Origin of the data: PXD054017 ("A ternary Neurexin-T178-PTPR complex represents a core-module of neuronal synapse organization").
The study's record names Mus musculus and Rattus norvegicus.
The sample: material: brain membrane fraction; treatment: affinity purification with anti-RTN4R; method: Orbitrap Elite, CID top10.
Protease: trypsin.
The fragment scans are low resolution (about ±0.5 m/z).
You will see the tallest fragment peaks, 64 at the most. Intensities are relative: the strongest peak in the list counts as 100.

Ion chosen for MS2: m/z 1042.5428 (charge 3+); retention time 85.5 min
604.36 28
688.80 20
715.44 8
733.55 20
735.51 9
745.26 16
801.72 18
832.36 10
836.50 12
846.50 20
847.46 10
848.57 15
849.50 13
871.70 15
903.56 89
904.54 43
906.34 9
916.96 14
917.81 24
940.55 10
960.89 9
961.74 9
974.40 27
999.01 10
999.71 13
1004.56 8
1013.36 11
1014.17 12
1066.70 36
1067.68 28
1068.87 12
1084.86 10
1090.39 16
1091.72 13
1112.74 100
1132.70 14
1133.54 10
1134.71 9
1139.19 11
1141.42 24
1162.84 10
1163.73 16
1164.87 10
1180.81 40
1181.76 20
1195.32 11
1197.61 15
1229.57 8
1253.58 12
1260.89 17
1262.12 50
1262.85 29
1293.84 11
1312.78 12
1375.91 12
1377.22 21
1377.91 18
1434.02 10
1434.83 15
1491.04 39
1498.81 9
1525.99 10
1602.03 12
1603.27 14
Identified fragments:
y5	604.36
y6 +E	733.55
y7 +L	846.50
y8 +G	903.56
y9 +Y	1066.70
y10 +N	1180.81
y11 +L	1293.84
b6	735.51
b7 +I	848.57
b8 +L	961.74
b11 +EAV	1260.89
b12 +D	1375.91
b12^2	688.80
b13^2 +L	745.26
b14 +L	1602.03
b14^2	801.72
b16^2 +C[Carbamidomethyl]A	916.96
b21^2	1197.61
b22^2 +E	1262.12
b25^2 +TEN	1434.02
y6-H2O	715.44
y10-NH3	1163.73
y7 isotope	847.46
y8 isotope	904.54
y9 isotope	1067.68
y10-NH3 isotope	1164.87
y10 isotope	1181.76
Rank 1: IGH[Carbamidomethyl]QELILEAVDLLC[Carbamidomethyl]ALNYGLETENLK - long shot, 35%; IGHQE[Carbamidomethyl]LILEAVDLLC[Carbamidomethyl]ALNYGLETENLK - long shot, 20%; [Carbamidomethyl]-IGHQELILEAVDLLC[Carbamidomethyl]ALNYGLETENLK - long shot, 10%; another sequence or form - long shot, 35%
The peaks do not settle the modification site.
Precursor neutral mass: 3124.607 Da